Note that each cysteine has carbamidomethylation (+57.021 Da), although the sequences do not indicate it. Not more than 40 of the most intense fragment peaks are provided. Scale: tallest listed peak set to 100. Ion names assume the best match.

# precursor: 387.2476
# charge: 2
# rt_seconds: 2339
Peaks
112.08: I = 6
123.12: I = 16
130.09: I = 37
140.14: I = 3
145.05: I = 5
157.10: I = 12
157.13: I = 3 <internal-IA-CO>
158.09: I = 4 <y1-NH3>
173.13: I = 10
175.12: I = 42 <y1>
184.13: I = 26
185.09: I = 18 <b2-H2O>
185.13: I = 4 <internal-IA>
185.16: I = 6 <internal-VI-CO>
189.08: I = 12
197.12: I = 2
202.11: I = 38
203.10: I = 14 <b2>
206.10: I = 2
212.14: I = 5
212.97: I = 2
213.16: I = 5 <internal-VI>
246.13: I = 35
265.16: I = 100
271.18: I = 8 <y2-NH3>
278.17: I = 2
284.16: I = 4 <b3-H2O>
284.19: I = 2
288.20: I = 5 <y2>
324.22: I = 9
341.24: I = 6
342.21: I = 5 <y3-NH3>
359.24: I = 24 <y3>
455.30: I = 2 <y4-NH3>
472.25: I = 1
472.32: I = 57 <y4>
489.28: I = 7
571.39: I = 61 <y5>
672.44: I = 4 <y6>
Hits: {"TTVIALR": "99%"}
Modifications: none
Chemical formula: C34H64N10O10
Calculated mass: 772.4807 Da
Residues the ladder does not order: none

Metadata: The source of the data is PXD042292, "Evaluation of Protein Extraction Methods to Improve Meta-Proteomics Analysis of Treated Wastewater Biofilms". Digested with trypsin. Mass spectrometer used: Q Exactive HF.